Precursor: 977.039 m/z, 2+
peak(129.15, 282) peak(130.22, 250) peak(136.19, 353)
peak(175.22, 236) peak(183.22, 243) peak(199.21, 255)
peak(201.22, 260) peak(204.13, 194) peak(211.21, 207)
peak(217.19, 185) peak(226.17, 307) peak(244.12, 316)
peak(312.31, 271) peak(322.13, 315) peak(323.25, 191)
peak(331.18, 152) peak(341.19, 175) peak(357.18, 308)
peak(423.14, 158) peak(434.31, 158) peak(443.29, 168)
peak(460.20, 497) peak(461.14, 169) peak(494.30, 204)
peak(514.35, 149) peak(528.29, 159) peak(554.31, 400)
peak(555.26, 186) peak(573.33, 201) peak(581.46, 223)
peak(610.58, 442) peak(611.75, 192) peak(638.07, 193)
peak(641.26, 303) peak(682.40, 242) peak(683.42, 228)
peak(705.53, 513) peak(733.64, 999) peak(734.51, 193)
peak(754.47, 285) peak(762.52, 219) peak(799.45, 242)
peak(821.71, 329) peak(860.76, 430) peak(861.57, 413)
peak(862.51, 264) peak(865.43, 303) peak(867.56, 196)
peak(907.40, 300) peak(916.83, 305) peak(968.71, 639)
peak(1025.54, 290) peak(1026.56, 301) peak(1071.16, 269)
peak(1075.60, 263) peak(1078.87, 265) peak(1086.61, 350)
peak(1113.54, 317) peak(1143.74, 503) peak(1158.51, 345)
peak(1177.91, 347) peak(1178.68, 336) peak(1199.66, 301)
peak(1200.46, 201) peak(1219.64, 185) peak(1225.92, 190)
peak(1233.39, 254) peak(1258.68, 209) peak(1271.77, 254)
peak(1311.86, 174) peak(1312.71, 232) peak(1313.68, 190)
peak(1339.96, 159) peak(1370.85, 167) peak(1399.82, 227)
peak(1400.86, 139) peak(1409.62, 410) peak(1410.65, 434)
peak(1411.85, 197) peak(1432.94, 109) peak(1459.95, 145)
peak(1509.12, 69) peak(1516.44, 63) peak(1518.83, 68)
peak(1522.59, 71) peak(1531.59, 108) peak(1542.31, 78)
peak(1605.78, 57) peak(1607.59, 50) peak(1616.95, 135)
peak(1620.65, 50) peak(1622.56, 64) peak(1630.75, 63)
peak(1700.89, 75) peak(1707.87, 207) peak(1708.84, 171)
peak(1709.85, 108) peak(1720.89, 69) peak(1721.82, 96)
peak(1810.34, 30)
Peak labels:
ion	m/z
y2	204.13
y5	554.31
y6	682.40
y9	1086.61
y10	1199.66
y11	1312.71
y12	1459.95
y13 2+	799.45
b3	357.18
b4	494.30
b5	641.26
b6	754.47
b7	867.56
b9	1158.51
b10	1271.77
b11	1399.82
y1-H2O	129.15
y14-H2O	1707.87
b2-NH3	211.21
imm. Y	136.19
y5 13C	555.26
y11 13C	1313.68
b11 13C	1400.86
y14-H2O 13C	1708.84
Best candidate: NLEHFLLQYLQPRPGK [almost certain, 98%]
Theoretical neutral mass: 1952.0632 Da | Share of listed intensity explained: 25% | Backbone bonds with an ion: 9 of 15 | Source protein: Mitochondrial tRNA-specific 2-thiouridylase 1 (Trmu, Q9DAT5) | Location: 228-243 | Precursor neutral mass: 1952.063 Da | Order not fixed by the main ion series: N1-E3, Q8-Y9, P12-P14, G15-K16

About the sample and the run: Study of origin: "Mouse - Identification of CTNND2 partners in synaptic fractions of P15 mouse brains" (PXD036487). Organism(s): Mus musculus. Recorded for this sample: strain: Swiss; material: brain synaptic membrane fraction; time: postnatal day 15. Protease used: trypsin. MS instrument: Orbitrap Fusion | fragmentation: HCD. Fragment m/z values are accurate only to about 0.5.